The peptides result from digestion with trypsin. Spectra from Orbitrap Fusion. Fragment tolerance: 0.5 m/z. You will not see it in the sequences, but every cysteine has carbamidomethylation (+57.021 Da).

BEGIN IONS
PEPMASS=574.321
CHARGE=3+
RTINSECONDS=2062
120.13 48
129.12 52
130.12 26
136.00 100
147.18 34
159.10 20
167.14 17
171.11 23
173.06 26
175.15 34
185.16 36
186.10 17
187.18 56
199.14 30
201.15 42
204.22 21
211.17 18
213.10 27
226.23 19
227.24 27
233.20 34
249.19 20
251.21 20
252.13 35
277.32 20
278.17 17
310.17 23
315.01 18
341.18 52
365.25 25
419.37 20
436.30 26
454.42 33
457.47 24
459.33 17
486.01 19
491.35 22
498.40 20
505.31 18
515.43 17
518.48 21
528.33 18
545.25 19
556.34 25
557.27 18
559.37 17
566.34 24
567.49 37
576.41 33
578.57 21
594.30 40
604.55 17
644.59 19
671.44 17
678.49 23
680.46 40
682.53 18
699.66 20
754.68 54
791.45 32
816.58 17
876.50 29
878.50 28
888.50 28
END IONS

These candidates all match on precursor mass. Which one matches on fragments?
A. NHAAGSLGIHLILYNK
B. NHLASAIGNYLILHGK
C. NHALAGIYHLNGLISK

Answer: B
Compare the matched b and y ions: 5 for A, 14 for B and 4 for C.

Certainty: near certain, 99%
Identified fragments: 147.18 is y1; 204.22 is y2; 341.18 is y3; 171.11 is y3^2; 454.42 is y4; 567.49 is y5; 680.46 is y6; 252.13 is b2; 365.25 is b3; 436.30 is b4; 594.30 is b6; 878.50 is b9; 129.12 is y1-18; 505.31 is b5-18; 566.34 is a6; 136.00 is imm(Y)